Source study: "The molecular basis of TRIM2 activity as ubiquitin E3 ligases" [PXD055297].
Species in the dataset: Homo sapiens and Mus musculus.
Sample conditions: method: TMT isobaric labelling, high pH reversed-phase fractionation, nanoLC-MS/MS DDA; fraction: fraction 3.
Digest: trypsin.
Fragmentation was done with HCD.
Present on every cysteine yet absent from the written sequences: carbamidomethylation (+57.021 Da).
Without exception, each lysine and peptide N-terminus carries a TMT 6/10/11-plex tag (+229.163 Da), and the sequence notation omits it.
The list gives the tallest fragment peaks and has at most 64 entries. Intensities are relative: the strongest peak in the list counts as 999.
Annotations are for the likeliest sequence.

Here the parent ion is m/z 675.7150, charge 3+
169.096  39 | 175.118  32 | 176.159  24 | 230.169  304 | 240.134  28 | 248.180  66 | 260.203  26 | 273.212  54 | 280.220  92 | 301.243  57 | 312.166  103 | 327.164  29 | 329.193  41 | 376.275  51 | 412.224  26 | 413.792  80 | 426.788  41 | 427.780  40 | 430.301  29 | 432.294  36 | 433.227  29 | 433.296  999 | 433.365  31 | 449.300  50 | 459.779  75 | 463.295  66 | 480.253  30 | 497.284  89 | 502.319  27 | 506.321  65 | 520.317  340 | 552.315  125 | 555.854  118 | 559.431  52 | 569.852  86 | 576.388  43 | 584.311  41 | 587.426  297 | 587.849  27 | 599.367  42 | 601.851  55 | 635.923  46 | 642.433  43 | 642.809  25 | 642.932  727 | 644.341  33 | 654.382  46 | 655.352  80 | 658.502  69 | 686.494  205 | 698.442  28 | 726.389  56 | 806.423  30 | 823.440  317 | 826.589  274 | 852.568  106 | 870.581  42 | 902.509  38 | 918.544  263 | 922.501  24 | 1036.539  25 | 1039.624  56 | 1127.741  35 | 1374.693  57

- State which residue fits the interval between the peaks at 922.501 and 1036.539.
  Difference 114.038, in line with asparagine (N) (residue mass 114.043).

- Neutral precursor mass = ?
  A neutral mass of 2024.123 Da follows from (m/z − 1.00728) × 3.

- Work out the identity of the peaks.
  {"y1": 175.118, "whole tag": 230.169, "internal-PAA": 240.134, "y3-17": 312.166, "internal-PAAS": 327.164, "y3": 329.193, "y9^2": 412.224, "b4^2": 459.779, "y5-17": 480.253, "y5": 497.284, "b6^2": 552.315, "a1": 559.431, "y6": 584.311, "b1": 587.426, "b7^2": 601.851, "precursor-64^3": 654.382, "y7": 655.352, "y8": 726.389, "y9-17": 806.423, "y9": 823.440, "b4": 918.544, "y10": 922.501, "y11": 1036.539, "b6-64": 1039.624}

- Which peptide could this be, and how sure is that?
  KPM(ox)SANVPAASPAPGR
Confidence: near certain

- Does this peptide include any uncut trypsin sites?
  No missed cleavages.